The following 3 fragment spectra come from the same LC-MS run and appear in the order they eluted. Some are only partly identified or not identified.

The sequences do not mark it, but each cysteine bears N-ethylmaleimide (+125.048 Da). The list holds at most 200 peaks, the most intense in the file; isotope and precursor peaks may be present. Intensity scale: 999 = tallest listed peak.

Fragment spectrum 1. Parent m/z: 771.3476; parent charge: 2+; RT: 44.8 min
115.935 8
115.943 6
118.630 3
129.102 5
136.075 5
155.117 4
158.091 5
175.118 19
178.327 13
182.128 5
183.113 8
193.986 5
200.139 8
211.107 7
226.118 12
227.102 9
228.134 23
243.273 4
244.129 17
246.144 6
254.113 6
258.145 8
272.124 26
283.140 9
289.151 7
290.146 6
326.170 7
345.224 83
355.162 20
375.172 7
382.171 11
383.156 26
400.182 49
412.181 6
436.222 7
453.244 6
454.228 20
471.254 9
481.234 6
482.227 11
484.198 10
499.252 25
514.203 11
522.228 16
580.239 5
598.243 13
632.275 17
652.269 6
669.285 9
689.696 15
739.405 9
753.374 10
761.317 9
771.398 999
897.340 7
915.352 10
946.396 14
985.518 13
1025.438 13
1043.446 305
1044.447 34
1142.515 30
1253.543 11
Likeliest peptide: N[Deamidated]GVQVPGQEGEACK (confidence 95%)
What each peak is:
m/z 375.172: y2 +CK
m/z 632.275: y5 +GEA
m/z 761.317: y6 +E
m/z 946.396: y8 +GQ
m/z 1043.446: y9 +P
m/z 522.228: y9++
m/z 1142.515: y10 +V
m/z 272.124: b3 +N[Deamidated]GV
m/z 400.182: b4 +Q
m/z 499.252: b5 +V
m/z 129.102: y1-H2O
m/z 1025.438: y9-H2O
m/z 1253.543: y11-NH3
m/z 254.113: b3-H2O
m/z 382.171: b4-H2O
m/z 383.156: b4-NH3
m/z 481.234: b5-H2O
m/z 482.227: b5-NH3
m/z 244.129: a3
m/z 471.254: a5
m/z 200.139: internal VQ-CO
m/z 228.134: internal VQ
m/z 283.140: internal PGQ
m/z 412.181: internal PGQE
m/z 1044.447: y9 M+1

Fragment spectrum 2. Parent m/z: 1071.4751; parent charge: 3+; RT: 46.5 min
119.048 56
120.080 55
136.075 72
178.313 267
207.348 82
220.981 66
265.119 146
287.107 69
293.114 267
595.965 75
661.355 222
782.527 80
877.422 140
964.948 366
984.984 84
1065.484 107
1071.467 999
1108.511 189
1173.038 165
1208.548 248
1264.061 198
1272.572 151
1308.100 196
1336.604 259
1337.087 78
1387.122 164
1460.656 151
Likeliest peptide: YEFTGAQAESAEPHVN[Deamidated]GVSASSDSEPAASTSK (confidence 75%) / none of these (confidence 25%)
What each peak is:
m/z 661.355: y7
m/z 877.422: y9 +SE
m/z 964.948: y20++
m/z 1108.511: y23++ +SAE
m/z 1173.038: y24++ +E
m/z 1208.548: y25++ +A
m/z 1272.572: y26++ +Q
m/z 1308.100: y27++ +A
m/z 1336.604: y28++ +G
m/z 1387.122: y29++ +T
m/z 1460.656: y30++ +F
m/z 293.114: b2 +YE
m/z 1264.061: y26-NH3++
m/z 265.119: a2
m/z 1065.484: precursor-H2O+++
m/z 120.080: immonium F
m/z 136.075: immonium Y

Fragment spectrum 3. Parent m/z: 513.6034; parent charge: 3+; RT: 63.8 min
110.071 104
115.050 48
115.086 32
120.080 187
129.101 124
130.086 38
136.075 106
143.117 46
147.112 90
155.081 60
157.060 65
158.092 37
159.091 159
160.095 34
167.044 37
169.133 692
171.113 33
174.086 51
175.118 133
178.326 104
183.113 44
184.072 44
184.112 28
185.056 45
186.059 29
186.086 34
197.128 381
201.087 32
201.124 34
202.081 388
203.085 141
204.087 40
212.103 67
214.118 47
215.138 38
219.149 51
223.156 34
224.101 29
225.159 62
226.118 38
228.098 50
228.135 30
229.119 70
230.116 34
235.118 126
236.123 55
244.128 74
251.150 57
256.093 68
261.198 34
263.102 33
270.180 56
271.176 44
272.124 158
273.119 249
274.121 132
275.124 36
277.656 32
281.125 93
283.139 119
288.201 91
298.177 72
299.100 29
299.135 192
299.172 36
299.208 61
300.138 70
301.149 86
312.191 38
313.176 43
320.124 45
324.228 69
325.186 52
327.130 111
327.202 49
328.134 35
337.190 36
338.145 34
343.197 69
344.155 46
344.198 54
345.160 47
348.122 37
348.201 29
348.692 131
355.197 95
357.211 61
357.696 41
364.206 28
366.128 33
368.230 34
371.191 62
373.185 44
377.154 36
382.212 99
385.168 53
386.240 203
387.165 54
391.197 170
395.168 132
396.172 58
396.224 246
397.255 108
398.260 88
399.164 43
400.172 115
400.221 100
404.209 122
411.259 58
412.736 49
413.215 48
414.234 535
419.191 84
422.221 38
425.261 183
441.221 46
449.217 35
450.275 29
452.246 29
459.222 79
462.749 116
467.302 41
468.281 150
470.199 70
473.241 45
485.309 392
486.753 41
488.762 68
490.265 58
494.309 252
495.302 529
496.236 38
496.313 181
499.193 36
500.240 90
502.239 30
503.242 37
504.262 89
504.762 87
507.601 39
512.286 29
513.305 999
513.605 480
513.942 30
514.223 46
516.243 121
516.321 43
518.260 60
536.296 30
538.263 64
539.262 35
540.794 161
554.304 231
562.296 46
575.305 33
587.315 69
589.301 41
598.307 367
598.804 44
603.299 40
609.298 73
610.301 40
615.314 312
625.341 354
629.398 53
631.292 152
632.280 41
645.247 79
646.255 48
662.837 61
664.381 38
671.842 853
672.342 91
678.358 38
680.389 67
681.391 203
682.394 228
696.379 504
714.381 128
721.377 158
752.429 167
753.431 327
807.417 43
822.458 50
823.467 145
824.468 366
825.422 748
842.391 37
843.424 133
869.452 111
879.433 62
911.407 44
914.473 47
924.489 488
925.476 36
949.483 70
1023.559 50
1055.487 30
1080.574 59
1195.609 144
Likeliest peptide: PVFDGVVEAAEHIR (confidence 99%)
What each peak is:
m/z 175.118: y1 +R
m/z 288.201: y2 +I
m/z 425.261: y3 +H
m/z 554.304: y4 +E
m/z 277.656: y4++
m/z 625.341: y5 +A
m/z 313.176: y5++
m/z 696.379: y6 +A
m/z 348.692: y6++
m/z 825.422: y7 +E
m/z 413.215: y7++
m/z 924.489: y8 +V
m/z 462.749: y8++
m/z 1023.559: y9 +V
m/z 1080.574: y10 +G
m/z 540.794: y10++
m/z 1195.609: y11 +D
m/z 598.307: y11++
m/z 671.842: y12++ +F
m/z 721.377: y13++ +V
m/z 197.128: b2 +PV
m/z 459.222: b4 +FD
m/z 516.243: b5 +G
m/z 615.314: b6 +V
m/z 714.381: b7 +V
m/z 843.424: b8 +E
m/z 914.473: b9 +A
m/z 158.092: y1-NH3
m/z 271.176: y2-NH3
m/z 536.296: y4-H2O
m/z 678.358: y6-H2O
m/z 807.417: y7-H2O
m/z 404.209: y7-H2O++
m/z 589.301: y11-H2O++
m/z 662.837: y12-H2O++
m/z 169.133: a2
m/z 587.315: a6
m/z 507.601: precursor-H2O+++
m/z 513.605: precursor+++
m/z 201.087: internal EA
m/z 201.124: internal VE-CO
m/z 223.156: internal HI-CO
m/z 229.119: internal VE
m/z 251.150: internal HI
m/z 263.102: internal FD
m/z 272.124: internal DGV
m/z 320.124: internal FDG
m/z 338.145: internal AEH
m/z 371.191: internal DGVV
m/z 419.191: internal VFDG
m/z 110.071: immonium H
m/z 120.080: immonium F
m/z 513.942: precursor+++ M+1
m/z 598.804: y11++ M+1
m/z 672.342: y12++ M+1

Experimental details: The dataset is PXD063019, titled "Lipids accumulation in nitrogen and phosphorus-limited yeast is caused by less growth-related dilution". Organisms in this study: Yarrowia lipolytica and Rhodotorula toruloides. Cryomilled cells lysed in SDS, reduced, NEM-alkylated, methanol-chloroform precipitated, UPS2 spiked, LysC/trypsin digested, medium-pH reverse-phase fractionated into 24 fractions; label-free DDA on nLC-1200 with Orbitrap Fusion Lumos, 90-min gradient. Sample details: strain: IFO0880; material: cells; method: label-free data-dependent acquisition, Orbitrap Fusion Lumos. Protease: trypsin. Tandem mass spectra were obtained by HCD.